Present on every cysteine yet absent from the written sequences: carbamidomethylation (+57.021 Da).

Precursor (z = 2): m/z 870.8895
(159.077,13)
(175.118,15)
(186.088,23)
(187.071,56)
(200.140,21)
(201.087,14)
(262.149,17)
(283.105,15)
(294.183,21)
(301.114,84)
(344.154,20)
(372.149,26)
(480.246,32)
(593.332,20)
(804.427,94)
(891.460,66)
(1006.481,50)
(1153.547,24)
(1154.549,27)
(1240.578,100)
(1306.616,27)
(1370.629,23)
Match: ADNAESFDSPNLGEFK
How sure: 99%
Formula: C75H109N19O29 | Monoisotopic mass: 1739.7639 Da | Precursor error: +0.3 ppm | Share of listed intensity explained: 87% | Bonds covered: 11 of 15 | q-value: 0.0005 | Termini: one end was not made by the enzyme | Residues the ladder does not order: A1-D2, P10-N11, G13-E14, F15-K16
Peak assignments: y11+ 1240.578; y7+ 804.427; b3+ 301.114; y8+ 891.460; b2+ 187.071; y9+ 1006.481; y4+ 480.246; y10+ iso1 1154.549; b4+ 372.149; y10+ 1153.547; int. NA 186.088; y2+ 294.183; y5+ 593.332; a4+ 344.154; b3-H2O+ 283.105; int. AE 201.087; a2+ 159.077

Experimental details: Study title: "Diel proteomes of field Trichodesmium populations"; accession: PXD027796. Hand-picked colonies rinsed in filtered seawater, collected on 0.2 µm filters and flash frozen; SDS protein extraction, tube-gel trypsin digestion; 4 h C18 nanoLC gradient on a Q Exactive HF, MS1 m/z 380-1280, data-dependent acquisition. Experimental condition: organism: Trichodesmium; material: colonies of mixed morphology; setting: open ocean surface, subtropical Atlantic; extract: SDS protein extract, tryptic digest. Proteins were cut into peptides with trypsin. The data come from Q Exactive HF.